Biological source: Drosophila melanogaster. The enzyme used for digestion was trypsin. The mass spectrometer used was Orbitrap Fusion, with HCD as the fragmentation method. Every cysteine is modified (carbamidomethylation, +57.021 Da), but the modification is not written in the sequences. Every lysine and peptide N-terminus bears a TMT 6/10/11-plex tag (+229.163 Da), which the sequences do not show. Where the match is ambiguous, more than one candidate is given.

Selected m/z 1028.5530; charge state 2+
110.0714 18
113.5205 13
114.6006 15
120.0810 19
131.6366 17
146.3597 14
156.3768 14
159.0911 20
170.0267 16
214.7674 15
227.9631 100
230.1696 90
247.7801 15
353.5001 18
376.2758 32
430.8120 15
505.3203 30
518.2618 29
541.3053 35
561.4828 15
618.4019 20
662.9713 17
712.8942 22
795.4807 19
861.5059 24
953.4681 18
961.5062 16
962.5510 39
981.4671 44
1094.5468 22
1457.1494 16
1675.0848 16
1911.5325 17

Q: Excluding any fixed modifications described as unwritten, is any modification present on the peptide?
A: No.

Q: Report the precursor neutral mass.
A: That works out to 2055.091 Da: (m/z − 1.00728) × 2.

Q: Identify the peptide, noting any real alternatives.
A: AGCVSYNITGWLEK, 99%

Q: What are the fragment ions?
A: 159.0911 W immonium; 230.1696 whole tag; 376.2758 y1; 505.3203 y2; 518.2618 b3; 618.4019 y3; 861.5059 y5; 953.4681 a7; 962.5510 y6; 981.4671 b7; 1094.5468 b8

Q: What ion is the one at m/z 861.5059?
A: m/z 861.5059 is assigned as y5, that is, the last 5 residues (GWLEK), charge 1+.